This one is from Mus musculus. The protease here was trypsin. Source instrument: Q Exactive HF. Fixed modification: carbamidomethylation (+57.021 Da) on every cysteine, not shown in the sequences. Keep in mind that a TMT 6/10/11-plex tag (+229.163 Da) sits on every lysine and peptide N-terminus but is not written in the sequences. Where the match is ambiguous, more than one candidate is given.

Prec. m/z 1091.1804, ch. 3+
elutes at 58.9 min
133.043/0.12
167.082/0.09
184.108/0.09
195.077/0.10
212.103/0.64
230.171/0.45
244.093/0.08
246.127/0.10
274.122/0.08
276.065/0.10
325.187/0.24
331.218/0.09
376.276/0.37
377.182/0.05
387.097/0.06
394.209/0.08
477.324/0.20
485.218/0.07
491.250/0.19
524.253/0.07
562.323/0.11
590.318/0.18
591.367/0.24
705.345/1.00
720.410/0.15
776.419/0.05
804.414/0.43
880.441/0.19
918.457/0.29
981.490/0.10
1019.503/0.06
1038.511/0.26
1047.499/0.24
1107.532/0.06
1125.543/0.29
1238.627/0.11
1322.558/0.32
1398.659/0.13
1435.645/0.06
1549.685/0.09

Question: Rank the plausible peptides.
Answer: TCVDVNECDLNPNICLSGTCENTK [99%]

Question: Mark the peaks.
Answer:
133.043: imm C(cam)
184.108: NP-CO internal
212.103: NP internal
230.171: intact tag
244.093: NE internal
246.127: IC-CO internal
274.122: IC internal
276.065: CD internal
325.187: LNP internal
331.218: b1
376.276: y1
477.324: y2
485.218: PNIC internal
491.250: b2
562.323: a3
590.318: b3
591.367: y3
705.345: b4
720.410: y4
776.419: a5
804.414: b5
880.441: y5
918.457: b6
981.490: y6
1019.503: a7
1038.511: y7
1047.499: b7
1107.532: y8-H2O
1125.543: y8
1238.627: y9
1322.558: b9
1398.659: y10
1435.645: b10
1549.685: b11

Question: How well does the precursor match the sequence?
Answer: Error +5.0 ppm vs. calculated m/z 1091.1750.

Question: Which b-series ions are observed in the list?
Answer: b1, b2, b3, b4, b5, b6, b7, b9, b10 and b11.

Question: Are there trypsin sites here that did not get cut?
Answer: No site was missed.

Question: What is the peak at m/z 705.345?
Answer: The ion b4 accounts for m/z 705.345: the first 4 residues (TCVD), charge 1+.